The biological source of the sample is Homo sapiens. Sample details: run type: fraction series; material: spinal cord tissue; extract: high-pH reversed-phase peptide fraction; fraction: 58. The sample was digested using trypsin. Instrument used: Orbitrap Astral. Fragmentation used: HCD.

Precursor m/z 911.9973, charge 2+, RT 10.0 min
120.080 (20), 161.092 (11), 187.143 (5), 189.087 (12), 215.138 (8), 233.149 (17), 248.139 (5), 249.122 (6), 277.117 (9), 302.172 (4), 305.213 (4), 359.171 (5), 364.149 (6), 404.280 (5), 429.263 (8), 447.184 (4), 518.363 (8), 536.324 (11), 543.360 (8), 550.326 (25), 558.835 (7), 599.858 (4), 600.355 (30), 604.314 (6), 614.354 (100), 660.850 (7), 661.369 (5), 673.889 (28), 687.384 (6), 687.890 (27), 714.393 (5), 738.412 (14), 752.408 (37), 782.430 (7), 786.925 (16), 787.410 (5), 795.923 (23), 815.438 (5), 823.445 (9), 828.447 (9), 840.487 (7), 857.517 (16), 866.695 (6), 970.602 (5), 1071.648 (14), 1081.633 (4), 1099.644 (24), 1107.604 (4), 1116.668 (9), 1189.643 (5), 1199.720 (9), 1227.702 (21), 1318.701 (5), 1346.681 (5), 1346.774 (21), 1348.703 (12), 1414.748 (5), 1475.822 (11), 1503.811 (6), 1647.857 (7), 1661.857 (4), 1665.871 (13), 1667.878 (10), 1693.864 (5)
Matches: {"(+304.21)-VRPAELEQFESTI": "99%"}
PTMs: a TMTpro tag on the N-terminus
Molecular formula: C75[13C]7H132N18[15N]2O26
Precursor mass error: +0.2 ppm
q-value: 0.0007
Species: Homo sapiens
Cleavage: one end was not made by the enzyme
Residues whose order the peaks leave open: R2-E5, T12-I13
Peaks accounted for: 233.149 = y2 +TI; 404.280 = b1 +(+304.21)-V; 857.517 = b5; 970.602 = b6 +L; 1099.644 = b7 +E; 550.326 = b7^2; 1227.702 = b8 +Q; 614.354 = b8^2; 687.890 = b9^2 +F; 1503.811 = b10 +E; 752.408 = b10^2; 795.923 = b11^2 +S; 215.138 = y2-H2O; 302.172 = y3-H2O; 543.360 = b2-NH3; 840.487 = b5-NH3; 1081.633 = b7-H2O; 786.925 = b11-H2O^2; 787.410 = b11-NH3^2; 1071.648 = a7; 1475.822 = a10; 161.092 = internal ST-CO; 189.087 = internal ST; 249.122 = internal FE-CO; 277.117 = internal FE; 364.149 = internal FES; 120.080 = imm F; 305.213 = intact tag